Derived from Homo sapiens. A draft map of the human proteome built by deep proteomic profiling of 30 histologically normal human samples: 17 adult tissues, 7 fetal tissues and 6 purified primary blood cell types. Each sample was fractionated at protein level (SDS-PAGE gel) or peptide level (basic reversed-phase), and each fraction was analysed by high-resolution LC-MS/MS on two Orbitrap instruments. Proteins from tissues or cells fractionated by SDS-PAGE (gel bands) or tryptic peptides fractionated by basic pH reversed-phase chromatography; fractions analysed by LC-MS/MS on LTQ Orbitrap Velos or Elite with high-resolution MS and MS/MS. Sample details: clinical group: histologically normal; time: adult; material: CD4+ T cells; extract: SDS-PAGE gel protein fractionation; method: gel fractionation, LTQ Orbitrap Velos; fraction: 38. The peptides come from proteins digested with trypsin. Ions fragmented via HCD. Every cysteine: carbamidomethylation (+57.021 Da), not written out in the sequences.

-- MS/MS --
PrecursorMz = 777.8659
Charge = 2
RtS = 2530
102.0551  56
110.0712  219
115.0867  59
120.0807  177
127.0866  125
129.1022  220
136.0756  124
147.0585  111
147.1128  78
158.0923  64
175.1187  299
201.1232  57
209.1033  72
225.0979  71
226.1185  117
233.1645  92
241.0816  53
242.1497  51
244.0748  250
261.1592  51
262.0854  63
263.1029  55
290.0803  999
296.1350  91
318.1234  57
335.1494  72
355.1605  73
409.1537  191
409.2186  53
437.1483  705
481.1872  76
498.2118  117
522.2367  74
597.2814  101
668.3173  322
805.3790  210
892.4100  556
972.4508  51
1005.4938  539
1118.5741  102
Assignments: 175.1187 y1 +R; 335.1494 y2 +C; 498.2118 y3 +Y; 597.2814 y4 +V; 668.3173 y5 +A; 805.3790 y6 +H; 892.4100 y7 +S; 1005.4938 y8 +L; 1118.5741 y9 +I; 290.0803 b2 +[Carbamyl]-MD; 437.1483 b3 +F; 158.0923 y1-NH3; 318.1234 y2-NH3; 481.1872 y3-NH3; 147.0585 a1; 262.0854 a2; 409.1537 a3; 201.1232 LS internal; 209.1033 HA internal; 225.0979 SH internal; 233.1645 FI-CO internal; 261.1592 FI internal; 263.1029 DF internal; 296.1350 SHA internal; 409.2186 LSHA internal; 110.0712 immonium H; 120.0807 immonium F; 136.0756 immonium Y
Matches:
* [Carbamyl]-MDFILSHAVYCR (confidence 99%)
Mods: carbamylation on the N-terminus
Share of listed intensity explained: 82%
Cleavages seen: 10 of 11
From protein: UDP-glucose:glycoprotein glucosyltransferase 1 (UGGT1, Q9NYU2)
Position in protein: 870-881
Protein's organism: Homo sapiens
Stretches of unproven order: M1-D2